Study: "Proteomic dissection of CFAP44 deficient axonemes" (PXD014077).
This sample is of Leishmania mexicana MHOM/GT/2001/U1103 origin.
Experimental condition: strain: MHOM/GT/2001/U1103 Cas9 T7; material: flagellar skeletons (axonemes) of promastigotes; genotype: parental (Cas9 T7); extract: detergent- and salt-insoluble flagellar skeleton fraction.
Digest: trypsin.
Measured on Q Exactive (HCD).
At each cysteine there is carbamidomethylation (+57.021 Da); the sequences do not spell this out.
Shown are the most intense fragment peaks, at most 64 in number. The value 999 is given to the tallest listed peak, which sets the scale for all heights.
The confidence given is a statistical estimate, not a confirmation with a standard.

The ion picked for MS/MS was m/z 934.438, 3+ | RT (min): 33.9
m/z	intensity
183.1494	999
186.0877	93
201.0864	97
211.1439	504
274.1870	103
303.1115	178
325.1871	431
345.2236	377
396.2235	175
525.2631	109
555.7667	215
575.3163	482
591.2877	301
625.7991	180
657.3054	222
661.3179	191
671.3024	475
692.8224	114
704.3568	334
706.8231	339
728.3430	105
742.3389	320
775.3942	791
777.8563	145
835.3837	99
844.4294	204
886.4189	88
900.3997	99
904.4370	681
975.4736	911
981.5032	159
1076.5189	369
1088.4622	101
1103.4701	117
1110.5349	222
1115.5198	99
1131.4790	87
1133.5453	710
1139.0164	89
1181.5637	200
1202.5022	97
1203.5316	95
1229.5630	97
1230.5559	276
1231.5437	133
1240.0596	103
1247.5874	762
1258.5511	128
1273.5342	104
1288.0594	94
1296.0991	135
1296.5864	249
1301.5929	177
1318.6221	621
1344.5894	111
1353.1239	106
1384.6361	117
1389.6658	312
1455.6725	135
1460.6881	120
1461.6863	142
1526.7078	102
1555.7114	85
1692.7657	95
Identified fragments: 274.1870 is y2 +VR | 345.2236 is y3 +A | 575.3163 is y5 +TE | 704.3568 is y6 +E | 775.3942 is y7 +A | 904.4370 is y8 +E | 975.4736 is y9 +A | 1076.5189 is y10 +T | 1133.5453 is y11 +G | 1247.5874 is y12 +N | 1318.6221 is y13 +A | 1389.6658 is y14 +A | 1460.6881 is y15 +A | 1139.0164 is y21++ | 1203.5316 is y22++ +E | 211.1439 is b2 +PL | 325.1871 is b3 +N | 396.2235 is b4 +A | 525.2631 is b5 +E | 844.4294 is b7 +YR | 1110.5349 is b9 +HE | 555.7667 is b9++ | 1181.5637 is b10 +A | 591.2877 is b10++ | 671.3024 is b11++ +C | 706.8231 is b12++ +A | 742.3389 is b13++ +A | 777.8563 is b14++ +A | 886.4189 is y8-H2O | 1115.5198 is y11-H2O | 1229.5630 is y12-H2O | 1230.5559 is y12-NH3 | 1301.5929 is y13-NH3 | 183.1494 is a2 | 186.0877 is int. NA | 201.0864 is int. AE | 303.1115 is int. ACA | 1461.6863 is y15 13C
Candidate sequences:
1. PLNAEYRHEACAAANGTAEAETEAVR (0.99)
Modifications: only the fixed ones; Calculated monoisotopic mass: 2800.2835 Da; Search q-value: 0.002; Neutral mass: 2800.292 Da